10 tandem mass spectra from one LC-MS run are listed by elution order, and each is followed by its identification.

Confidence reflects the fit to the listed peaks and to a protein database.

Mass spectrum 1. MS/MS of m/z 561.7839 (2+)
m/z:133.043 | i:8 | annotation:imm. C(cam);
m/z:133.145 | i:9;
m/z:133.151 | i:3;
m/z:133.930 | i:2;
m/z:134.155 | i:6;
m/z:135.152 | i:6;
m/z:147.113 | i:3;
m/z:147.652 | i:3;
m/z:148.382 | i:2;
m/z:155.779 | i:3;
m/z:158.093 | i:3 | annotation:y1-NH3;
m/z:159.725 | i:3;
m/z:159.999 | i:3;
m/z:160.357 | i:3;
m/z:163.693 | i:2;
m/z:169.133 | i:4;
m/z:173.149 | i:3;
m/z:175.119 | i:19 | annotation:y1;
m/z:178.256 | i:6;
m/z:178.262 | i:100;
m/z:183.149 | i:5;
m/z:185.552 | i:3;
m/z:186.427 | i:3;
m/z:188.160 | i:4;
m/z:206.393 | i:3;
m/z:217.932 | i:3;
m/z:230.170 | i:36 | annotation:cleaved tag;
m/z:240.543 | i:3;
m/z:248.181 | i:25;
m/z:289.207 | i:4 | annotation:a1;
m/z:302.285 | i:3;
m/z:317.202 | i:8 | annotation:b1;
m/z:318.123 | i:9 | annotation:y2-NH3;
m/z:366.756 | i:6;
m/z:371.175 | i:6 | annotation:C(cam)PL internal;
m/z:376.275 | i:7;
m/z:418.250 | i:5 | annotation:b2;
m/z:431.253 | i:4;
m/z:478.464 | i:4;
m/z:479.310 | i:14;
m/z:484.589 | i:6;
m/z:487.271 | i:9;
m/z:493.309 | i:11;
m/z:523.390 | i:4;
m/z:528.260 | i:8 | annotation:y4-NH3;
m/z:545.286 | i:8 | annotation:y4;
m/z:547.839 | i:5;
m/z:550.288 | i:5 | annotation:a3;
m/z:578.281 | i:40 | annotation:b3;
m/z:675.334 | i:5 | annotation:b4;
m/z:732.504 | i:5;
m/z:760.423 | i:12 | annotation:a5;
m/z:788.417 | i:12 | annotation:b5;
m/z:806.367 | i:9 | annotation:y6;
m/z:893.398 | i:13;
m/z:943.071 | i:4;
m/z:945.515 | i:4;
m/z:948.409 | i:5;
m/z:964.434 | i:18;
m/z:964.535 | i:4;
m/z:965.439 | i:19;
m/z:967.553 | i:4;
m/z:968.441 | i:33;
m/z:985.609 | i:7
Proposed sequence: (tmt)-STC(cam)PLC(cam)R [90%]; alternatively (tmt)-STC(cam)PIC(cam)R [5%]
I/L variants: identical fragment masses.
Formula: C42[13C]4H80N13[15N]O14S2; Calculated mass: 1121.5524 Da; Matched intensity: 33%

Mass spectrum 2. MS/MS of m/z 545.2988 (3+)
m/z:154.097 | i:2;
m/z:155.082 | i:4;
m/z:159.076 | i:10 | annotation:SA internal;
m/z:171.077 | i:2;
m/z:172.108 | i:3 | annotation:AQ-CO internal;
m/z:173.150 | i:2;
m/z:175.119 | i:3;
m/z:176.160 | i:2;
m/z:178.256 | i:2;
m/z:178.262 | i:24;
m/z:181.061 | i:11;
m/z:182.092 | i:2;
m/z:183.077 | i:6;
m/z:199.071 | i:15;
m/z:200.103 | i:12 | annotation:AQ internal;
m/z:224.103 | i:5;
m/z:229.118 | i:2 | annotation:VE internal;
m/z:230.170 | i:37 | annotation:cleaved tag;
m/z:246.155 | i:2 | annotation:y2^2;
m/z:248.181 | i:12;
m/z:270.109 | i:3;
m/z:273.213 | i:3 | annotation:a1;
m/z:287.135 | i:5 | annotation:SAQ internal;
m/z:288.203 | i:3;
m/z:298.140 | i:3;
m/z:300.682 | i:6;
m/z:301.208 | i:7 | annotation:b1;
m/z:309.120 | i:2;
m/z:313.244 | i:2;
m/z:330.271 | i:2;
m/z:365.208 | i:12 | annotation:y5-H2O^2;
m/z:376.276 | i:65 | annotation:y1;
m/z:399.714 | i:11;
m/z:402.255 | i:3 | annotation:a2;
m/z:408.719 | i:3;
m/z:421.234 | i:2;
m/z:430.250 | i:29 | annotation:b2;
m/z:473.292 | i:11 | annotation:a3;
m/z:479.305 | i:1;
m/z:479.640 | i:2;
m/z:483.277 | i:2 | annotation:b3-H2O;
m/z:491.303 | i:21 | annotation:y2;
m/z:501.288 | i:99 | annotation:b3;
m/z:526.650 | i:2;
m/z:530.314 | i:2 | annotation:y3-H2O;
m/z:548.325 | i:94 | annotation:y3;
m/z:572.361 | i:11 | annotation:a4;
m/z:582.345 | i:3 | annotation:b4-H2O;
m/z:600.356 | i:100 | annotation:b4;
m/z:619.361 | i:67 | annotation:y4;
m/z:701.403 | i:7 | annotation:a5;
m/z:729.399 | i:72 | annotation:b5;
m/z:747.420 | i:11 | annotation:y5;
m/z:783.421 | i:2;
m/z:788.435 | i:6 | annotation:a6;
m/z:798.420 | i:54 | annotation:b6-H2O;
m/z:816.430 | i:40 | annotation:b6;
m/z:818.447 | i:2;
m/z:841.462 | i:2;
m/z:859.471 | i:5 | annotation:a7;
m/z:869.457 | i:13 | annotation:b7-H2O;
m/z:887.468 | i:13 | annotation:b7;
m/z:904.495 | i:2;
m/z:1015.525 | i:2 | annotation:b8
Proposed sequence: (tmt)-AEAVESAQAGDK(tmt) [99%]
Formula: C63[13C]8H118N16[15N]2O25; Calculated mass: 1632.8725 Da; Matched intensity: 85%

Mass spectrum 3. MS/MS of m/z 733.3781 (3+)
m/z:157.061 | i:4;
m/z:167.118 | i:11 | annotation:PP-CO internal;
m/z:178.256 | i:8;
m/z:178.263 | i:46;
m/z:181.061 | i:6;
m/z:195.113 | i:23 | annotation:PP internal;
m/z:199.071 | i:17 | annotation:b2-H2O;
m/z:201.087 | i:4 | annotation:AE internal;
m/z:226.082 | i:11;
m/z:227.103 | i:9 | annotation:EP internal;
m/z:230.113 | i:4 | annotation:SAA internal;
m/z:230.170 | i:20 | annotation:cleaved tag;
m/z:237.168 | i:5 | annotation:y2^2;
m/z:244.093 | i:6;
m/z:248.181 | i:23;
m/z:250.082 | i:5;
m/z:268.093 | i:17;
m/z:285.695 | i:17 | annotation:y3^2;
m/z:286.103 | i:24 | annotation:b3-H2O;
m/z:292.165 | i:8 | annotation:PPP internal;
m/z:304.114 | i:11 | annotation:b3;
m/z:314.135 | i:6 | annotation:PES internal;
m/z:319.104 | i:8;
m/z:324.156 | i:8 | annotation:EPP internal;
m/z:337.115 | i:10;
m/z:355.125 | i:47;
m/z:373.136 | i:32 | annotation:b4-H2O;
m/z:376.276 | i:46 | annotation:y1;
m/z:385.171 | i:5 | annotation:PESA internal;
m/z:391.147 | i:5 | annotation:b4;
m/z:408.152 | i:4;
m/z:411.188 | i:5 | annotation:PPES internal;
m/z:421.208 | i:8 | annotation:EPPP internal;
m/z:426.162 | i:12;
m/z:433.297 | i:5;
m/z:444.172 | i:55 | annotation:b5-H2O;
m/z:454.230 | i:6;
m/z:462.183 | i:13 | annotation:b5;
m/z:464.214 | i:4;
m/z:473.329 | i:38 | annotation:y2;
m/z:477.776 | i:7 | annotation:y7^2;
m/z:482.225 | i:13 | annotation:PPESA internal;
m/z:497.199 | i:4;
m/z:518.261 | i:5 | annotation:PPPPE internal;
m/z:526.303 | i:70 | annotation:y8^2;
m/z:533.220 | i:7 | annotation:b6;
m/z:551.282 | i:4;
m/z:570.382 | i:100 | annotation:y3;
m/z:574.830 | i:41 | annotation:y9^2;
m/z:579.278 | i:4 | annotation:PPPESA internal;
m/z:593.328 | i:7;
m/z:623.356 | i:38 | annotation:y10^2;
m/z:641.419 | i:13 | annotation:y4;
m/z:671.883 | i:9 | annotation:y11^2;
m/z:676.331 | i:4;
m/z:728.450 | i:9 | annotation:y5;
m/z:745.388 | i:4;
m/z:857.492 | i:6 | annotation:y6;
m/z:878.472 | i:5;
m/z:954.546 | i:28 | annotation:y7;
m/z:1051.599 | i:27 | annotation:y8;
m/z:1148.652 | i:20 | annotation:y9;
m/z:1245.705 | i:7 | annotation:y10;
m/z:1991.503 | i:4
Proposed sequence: (ac)-SSSSAAEPPPPPPPESAPPK(tmt) [99%]
Formula: C95[13C]4H153N22[15N]O33; Calculated mass: 2197.1106 Da; Matched intensity: 75%

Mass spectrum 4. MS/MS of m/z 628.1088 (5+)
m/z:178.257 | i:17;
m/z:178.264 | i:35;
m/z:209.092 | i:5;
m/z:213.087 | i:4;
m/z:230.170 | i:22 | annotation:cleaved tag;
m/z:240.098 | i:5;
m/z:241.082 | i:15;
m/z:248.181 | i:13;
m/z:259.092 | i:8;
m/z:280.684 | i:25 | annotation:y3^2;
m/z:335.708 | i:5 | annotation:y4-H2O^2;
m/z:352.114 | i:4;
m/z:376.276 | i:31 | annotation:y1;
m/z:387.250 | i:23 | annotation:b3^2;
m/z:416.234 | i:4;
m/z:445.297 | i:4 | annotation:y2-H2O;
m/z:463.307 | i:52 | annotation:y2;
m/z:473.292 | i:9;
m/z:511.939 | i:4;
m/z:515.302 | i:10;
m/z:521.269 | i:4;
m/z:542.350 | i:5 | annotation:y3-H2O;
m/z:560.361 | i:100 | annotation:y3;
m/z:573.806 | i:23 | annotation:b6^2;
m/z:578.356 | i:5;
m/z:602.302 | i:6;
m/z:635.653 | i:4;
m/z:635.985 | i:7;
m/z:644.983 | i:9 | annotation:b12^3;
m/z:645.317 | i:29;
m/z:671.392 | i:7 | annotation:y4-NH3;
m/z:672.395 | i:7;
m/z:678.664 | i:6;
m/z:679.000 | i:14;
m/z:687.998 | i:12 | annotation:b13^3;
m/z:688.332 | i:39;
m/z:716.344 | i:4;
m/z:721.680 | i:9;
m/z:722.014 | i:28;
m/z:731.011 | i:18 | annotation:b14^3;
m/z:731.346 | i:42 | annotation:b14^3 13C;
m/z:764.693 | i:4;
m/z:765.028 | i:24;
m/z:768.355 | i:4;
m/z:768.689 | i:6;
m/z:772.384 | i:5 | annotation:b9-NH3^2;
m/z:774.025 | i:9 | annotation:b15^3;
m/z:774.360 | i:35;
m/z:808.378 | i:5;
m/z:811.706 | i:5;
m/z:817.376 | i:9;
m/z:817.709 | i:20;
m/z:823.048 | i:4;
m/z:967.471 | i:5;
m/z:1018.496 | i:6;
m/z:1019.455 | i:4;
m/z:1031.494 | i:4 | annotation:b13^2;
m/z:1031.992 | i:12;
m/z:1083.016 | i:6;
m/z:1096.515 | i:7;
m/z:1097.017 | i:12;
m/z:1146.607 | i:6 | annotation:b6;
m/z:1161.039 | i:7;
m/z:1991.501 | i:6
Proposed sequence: (tmt)-K(tmt)ADEEDEREWGEEEEEQPSK(tmt) [90%]
Formula: C124[13C]12H209N30[15N]3O51; Calculated mass: 3135.5089 Da; Matched intensity: 46%

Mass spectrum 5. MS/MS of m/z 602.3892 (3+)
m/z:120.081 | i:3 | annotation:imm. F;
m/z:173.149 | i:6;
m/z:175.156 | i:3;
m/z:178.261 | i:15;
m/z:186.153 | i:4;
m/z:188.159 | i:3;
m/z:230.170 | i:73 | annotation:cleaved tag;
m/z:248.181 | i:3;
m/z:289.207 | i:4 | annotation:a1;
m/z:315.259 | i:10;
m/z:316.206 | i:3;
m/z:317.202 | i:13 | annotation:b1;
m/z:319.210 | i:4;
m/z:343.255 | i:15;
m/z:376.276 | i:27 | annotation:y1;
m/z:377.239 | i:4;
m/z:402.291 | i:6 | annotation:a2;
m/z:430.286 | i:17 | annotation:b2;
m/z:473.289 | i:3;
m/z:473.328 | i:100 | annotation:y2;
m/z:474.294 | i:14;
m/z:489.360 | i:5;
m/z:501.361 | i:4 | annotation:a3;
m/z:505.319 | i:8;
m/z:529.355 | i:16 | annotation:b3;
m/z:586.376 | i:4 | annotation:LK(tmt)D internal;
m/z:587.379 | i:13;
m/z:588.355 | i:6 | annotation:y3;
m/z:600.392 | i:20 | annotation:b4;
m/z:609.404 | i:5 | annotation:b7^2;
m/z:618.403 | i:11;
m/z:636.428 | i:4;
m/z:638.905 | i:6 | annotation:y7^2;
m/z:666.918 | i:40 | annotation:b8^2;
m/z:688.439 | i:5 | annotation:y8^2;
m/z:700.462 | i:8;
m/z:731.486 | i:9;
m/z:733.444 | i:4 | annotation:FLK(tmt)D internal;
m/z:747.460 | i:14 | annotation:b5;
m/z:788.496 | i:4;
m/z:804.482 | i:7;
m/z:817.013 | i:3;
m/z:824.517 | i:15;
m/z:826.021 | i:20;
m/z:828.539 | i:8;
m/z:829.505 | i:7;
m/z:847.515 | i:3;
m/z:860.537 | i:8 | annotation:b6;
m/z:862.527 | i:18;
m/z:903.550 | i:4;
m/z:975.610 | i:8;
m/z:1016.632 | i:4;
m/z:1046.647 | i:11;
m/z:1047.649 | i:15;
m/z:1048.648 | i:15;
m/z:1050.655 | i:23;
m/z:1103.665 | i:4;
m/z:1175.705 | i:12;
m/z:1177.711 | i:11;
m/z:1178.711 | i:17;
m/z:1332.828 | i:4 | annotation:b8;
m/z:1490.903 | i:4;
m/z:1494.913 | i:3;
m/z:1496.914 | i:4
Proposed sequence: (tmt)-SLVAFLK(tmt)DPK(tmt) [99%]
Formula: C77[13C]12H148N15[15N]3O20; Calculated mass: 1804.1431 Da; Matched intensity: 51%

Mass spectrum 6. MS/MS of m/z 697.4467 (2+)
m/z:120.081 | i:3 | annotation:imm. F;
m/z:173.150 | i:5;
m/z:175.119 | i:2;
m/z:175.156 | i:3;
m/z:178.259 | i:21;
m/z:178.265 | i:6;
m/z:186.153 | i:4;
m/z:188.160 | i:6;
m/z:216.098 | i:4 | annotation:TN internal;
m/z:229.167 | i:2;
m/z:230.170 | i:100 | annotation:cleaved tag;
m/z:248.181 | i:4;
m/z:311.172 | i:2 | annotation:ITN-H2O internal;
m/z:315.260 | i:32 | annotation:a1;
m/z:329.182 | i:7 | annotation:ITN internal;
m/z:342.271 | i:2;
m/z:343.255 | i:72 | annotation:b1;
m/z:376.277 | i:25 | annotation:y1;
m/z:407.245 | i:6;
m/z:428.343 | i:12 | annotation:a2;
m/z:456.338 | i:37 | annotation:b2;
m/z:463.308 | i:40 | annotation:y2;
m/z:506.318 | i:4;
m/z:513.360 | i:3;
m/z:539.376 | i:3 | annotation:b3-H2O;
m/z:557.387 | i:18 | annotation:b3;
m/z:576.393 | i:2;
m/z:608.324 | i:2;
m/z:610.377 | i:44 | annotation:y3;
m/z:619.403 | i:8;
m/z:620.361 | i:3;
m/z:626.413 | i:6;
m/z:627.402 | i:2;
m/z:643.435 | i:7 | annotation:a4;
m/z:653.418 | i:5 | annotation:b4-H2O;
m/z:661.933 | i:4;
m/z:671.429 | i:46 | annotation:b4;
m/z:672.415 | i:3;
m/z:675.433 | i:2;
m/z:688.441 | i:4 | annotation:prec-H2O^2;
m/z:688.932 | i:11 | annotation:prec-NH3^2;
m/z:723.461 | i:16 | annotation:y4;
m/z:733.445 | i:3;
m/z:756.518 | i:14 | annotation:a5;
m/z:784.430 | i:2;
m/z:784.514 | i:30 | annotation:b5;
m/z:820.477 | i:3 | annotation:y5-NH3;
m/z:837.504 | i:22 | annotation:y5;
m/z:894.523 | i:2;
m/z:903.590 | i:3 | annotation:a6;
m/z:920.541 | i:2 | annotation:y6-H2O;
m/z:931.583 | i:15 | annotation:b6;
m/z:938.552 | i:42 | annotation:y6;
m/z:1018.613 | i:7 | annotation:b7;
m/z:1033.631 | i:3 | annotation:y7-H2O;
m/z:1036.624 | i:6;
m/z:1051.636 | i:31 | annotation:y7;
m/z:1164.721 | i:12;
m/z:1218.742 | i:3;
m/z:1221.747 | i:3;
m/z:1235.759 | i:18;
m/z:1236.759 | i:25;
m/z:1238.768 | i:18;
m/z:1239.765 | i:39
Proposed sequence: (tmt)-LITNIFSK(tmt) [99%]
Formula: C60[13C]8H114N12[15N]2O16; Calculated mass: 1392.8746 Da; Matched intensity: 74%

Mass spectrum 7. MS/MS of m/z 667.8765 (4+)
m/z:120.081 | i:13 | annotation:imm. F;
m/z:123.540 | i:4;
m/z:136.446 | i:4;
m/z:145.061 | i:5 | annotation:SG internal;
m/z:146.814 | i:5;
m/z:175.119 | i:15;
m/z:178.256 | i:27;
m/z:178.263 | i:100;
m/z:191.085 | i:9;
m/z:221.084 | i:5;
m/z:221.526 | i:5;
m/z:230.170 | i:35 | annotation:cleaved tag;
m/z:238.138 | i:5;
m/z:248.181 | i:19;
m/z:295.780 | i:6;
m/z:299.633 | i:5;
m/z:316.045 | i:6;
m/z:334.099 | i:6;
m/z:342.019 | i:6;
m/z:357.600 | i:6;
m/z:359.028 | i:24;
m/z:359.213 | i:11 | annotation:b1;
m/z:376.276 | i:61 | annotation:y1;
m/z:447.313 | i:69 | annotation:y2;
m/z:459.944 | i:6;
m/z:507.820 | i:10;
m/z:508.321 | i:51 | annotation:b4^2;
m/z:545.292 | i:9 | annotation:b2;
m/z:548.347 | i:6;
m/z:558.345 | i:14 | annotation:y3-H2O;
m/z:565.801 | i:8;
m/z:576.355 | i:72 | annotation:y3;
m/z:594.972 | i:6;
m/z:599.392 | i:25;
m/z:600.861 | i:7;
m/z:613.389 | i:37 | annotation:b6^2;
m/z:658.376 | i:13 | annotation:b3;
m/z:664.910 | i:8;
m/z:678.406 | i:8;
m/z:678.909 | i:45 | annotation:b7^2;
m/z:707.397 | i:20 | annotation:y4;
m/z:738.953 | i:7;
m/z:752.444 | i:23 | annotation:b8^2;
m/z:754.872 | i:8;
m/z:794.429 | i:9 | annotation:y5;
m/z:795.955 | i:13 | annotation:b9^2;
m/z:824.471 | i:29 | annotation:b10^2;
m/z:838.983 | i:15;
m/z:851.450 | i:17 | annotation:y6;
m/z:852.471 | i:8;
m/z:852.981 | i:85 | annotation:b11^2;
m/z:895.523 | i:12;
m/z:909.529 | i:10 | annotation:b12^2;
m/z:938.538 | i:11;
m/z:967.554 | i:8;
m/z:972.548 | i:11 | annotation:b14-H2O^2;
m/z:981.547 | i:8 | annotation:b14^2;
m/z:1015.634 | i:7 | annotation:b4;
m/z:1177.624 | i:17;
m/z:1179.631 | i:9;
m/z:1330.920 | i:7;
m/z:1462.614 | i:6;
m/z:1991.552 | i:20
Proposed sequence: (tmt)-EWIK(tmt)PIMFSGGIGSMEAK(tmt) [99%]
Formula: C114[13C]12H201N24[15N]3O31S2; Calculated mass: 2667.4737 Da; Matched intensity: 59%

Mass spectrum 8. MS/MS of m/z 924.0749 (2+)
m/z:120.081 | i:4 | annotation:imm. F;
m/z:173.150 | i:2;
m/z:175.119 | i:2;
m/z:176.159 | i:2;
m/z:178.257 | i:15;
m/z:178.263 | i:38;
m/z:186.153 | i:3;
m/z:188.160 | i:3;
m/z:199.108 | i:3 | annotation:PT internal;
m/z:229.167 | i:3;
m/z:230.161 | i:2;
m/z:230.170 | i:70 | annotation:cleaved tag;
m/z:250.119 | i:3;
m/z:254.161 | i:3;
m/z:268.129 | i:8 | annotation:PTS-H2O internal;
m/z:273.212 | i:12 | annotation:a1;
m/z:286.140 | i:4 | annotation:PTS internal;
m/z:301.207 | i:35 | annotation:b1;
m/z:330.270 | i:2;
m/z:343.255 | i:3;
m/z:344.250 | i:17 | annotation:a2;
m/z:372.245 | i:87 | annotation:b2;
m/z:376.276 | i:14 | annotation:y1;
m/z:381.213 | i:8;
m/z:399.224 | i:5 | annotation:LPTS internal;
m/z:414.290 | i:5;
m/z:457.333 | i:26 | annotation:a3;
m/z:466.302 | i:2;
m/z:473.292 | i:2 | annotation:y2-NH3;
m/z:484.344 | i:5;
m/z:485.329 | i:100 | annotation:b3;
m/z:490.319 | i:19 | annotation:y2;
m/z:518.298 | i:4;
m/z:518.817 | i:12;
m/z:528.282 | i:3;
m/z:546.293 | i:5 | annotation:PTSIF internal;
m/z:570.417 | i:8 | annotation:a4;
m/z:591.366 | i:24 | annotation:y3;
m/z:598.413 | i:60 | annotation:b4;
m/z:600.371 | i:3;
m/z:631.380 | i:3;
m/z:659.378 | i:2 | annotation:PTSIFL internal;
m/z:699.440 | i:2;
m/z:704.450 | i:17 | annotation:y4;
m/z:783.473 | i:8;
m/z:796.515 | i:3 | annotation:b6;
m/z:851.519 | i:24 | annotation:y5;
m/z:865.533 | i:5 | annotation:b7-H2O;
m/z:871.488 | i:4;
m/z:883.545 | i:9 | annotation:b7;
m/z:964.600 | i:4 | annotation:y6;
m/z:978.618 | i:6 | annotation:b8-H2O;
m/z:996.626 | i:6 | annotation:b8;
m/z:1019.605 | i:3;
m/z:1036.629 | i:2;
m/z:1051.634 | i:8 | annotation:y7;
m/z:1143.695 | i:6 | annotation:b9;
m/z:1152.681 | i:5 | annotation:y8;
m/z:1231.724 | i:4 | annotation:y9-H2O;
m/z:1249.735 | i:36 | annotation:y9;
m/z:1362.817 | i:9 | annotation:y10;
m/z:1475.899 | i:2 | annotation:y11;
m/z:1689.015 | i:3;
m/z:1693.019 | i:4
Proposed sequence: (tmt)-AAILPTSIFLTNK(tmt) [99%]
Formula: C81[13C]8H149N17[15N]2O22; Calculated mass: 1846.1334 Da; Matched intensity: 81%

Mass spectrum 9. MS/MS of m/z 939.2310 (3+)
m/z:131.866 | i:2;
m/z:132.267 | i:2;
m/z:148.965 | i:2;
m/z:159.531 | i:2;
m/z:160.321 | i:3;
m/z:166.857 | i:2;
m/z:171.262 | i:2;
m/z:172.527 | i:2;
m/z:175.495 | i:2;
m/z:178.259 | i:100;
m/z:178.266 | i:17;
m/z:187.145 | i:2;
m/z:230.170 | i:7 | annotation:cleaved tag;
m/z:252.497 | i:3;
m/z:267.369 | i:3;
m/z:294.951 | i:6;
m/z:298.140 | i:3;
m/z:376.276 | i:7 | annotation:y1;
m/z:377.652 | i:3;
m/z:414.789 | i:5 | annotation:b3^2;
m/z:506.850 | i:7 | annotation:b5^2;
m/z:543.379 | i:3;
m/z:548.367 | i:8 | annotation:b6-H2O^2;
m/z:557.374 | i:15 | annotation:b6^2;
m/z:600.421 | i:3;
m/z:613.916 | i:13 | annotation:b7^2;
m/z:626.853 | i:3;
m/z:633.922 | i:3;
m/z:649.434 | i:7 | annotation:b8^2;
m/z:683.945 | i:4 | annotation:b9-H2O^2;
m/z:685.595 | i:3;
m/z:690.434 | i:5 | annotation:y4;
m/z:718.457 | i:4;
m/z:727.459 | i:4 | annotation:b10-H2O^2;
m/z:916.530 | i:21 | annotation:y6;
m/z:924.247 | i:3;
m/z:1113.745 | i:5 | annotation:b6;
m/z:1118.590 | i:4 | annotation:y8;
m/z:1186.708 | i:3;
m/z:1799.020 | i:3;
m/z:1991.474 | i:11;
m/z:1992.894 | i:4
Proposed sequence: (tmt)-K(tmt)IQIATLASSILSDPESNIK(tmt) [90%]
Formula: C117[13C]12H222N27[15N]3O38; Calculated mass: 2814.6675 Da; Matched intensity: 36%

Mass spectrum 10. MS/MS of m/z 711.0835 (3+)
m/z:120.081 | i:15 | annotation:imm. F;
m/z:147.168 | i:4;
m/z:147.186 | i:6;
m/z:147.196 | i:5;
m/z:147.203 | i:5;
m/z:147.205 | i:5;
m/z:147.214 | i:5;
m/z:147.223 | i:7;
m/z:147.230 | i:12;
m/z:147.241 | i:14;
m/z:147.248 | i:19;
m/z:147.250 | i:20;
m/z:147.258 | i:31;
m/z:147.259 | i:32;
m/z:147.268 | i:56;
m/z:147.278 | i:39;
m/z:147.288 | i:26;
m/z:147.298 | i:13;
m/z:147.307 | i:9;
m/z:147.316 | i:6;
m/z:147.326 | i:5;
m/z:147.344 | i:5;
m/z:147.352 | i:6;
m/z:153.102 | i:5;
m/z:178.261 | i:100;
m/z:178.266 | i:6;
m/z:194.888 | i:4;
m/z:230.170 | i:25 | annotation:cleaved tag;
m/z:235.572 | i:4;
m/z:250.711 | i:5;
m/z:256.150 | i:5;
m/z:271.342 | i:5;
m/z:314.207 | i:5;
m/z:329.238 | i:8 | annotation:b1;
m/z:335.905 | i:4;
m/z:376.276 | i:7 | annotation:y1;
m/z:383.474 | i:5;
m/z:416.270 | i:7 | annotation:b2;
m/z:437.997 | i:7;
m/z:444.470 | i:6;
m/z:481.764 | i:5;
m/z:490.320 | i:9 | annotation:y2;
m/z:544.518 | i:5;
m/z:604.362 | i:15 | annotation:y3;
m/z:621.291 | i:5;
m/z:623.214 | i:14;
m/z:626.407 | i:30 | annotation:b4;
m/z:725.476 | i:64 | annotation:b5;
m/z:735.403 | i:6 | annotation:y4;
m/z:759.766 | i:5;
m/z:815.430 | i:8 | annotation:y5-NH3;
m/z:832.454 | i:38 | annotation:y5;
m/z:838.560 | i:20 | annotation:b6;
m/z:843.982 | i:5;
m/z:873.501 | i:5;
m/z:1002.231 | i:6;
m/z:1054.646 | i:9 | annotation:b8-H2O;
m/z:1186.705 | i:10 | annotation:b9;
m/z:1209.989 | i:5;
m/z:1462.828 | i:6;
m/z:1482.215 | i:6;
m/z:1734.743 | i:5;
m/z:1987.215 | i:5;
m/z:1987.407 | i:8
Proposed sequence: (tmt)-VSPLVLFSNLPMNNK(tmt) [99%]
Formula: C92[13C]8H165N21[15N]2O25S; Calculated mass: 2130.2277 Da; Matched intensity: 32%

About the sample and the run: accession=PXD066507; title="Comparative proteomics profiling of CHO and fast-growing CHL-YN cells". Derived from Cricetulus griseus. Sample details: tmt channels: CHO-K1-IgG cells, CHL-YN-IgG cells, lung tissue (triplicates); fraction: 23. For digestion, trypsin was used. The instrument in this experiment was Orbitrap Fusion Lumos; ions were fragmented by HCD.